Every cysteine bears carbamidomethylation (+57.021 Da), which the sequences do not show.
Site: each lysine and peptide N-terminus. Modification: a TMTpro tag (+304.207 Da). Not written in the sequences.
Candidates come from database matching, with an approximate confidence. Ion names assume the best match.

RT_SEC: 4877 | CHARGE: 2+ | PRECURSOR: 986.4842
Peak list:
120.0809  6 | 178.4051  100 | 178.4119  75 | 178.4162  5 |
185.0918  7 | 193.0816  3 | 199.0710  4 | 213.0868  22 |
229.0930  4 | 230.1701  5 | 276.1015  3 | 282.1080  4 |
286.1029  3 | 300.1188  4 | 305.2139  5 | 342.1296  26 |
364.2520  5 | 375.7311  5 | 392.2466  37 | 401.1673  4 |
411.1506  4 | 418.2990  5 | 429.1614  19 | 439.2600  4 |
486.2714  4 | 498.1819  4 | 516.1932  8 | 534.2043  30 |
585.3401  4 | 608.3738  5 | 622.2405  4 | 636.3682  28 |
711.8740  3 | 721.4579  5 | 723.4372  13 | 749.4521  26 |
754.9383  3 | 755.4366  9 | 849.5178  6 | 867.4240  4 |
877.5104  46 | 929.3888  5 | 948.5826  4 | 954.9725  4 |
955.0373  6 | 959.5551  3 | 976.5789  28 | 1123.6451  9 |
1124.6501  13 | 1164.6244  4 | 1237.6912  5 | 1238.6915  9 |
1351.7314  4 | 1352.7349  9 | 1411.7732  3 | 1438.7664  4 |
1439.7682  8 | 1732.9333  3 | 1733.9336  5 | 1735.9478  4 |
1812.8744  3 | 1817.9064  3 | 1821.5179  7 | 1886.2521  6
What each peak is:
193.0816: y2
534.2043: y5
392.2466: b1
636.3682: b3
749.4521: b4
877.5104: b5
976.5789: b6
1123.6451: b7
1237.6912: b8
1351.7314: b9
1438.7664: b10
516.1932: y5-H2O
959.5551: b6-NH3
364.2520: a1
608.3738: a3
721.4579: a4
849.5178: a5
948.5826: a6
282.1080: SPD-H2O internal
300.1188: SPD internal
342.1296: PDE internal
429.1614: SPDE internal
486.2714: PFLQ internal
585.3401: PFLQV internal
120.0809: imm. F
305.2139: intact tag
Proposed sequence: SPFLQVFNNSPDESS
Assignment confidence: 0.99
Alternatives: none
PTMs: only the fixed ones
Molecular formula: C81[13C]7H131N19[15N]2O30
Calculated mass: 1970.9546 Da
Intensity explained: 46%
Observed mass: 1970.954 Da

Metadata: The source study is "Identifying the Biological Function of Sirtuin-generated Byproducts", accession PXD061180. The sample was sourced from Homo sapiens. Sample conditions: strain: HCT116; material: cell lysate; extract: soluble fraction after 48-58 °C heat gradient; multiplexed treatments: water control, O-acetyl-ADP-ribose, ADP-ribose, nicotinamide, NAD, AMP (1 mM each). The digestion used trypsin. Instrument used: Orbitrap Fusion Lumos. Fragmentation used: HCD.